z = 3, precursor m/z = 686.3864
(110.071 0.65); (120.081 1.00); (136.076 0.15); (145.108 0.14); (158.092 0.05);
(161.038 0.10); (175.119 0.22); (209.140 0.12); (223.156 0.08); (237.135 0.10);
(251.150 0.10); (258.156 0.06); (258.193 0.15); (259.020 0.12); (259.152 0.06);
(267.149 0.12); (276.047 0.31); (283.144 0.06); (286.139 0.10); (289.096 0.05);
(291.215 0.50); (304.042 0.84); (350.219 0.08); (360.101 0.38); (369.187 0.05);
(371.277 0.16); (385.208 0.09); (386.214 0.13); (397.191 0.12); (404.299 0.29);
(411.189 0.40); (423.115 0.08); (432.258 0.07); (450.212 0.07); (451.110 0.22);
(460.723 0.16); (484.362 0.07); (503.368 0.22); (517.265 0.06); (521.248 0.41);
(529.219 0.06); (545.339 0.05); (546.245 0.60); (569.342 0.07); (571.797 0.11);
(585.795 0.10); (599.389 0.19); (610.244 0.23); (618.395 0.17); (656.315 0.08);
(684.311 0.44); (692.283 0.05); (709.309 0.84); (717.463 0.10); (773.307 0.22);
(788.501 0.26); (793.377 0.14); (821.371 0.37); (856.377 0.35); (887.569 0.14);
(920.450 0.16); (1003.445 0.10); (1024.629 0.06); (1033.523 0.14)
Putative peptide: [+144.1021]-NFDYHVLHVAVDVIK[+144.1021]
Confidence: 0.99
Molecular formula: C91[13C]6H149N23[15N]2O24 | Precursor error: +1.2 ppm | Matched intensity: 51% | Bond coverage: 13 of 14 | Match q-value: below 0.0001 | Species: Mus musculus
Annotated peaks: 120.081 [F immonium] | 110.071 [H immonium] | 291.215 [y1] | 684.311 [b4] | 521.248 [b3] | 411.189 [b5²⁺] | 821.371 [b5] | 404.299 [y2] | 788.501 [y6] | 503.368 [y3] | 618.395 [y4] | 460.723 [b6²⁺] | 136.076 [Y immonium] | 887.569 [y7] | 793.377 [a5] | 1033.523 [b7] | 145.108 [tag ion] | 209.140 [int(HV-CO)] | 585.795 [b8²⁺] | 237.135 [int(HV)] | 251.150 [int(LH)] | 286.139 [int(AVD)] | 717.463 [y5] | 385.208 [int(VAVD)] | 223.156 [int(LH-CO)] | 350.219 [int(HVL)] | 656.315 [a4] | 259.152 [b1] | 517.265 [b7²⁺] | 1024.629 [y8]

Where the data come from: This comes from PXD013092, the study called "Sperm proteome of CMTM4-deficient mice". Taxonomy: Mus musculus. Conditions of this sample: material: sperm; itraq mix: Cmtm4 knockout and wild type. The enzyme used for digestion was trypsin. Instrument for these spectra: Q Exactive.